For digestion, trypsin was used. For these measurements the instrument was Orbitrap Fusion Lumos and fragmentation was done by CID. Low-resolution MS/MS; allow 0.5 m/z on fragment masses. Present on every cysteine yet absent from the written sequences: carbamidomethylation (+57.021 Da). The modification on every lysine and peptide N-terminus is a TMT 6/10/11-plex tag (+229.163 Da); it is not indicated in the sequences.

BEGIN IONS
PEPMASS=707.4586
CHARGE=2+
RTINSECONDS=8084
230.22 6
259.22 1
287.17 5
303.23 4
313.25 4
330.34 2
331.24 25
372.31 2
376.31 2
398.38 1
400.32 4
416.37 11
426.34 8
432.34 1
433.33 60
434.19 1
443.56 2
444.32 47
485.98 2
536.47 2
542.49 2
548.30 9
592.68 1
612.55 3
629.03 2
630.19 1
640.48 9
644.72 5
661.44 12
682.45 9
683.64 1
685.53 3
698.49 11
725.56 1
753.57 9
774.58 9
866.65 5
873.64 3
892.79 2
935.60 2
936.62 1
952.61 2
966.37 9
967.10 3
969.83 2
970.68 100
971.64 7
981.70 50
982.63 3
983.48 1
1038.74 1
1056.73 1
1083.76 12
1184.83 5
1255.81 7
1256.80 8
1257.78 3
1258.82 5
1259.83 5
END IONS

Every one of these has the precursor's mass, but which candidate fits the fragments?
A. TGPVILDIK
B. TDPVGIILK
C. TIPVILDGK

Chosen: C (TIPVILDGK).

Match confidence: 0.99
Annotated peaks:
376.31  y1 +K
433.33  y2 +G
548.30  y3 +D
661.44  y4 +L
774.58  y5 +I
873.64  y6 +V
970.68  y7 +P
1083.76  y8 +I
331.24  b1 +T
444.32  b2 +I
640.48  b4 +PV
753.57  b5 +I
866.65  b6 +L
981.70  b7 +D
1038.74  b8 +G
426.34  b2-H2O
303.23  a1
612.55  a4
416.37  a2 or y2-NH3
698.49  precursor-H2O^2
434.19  y2 iso1
971.64  y7 iso1
982.63  b7 iso1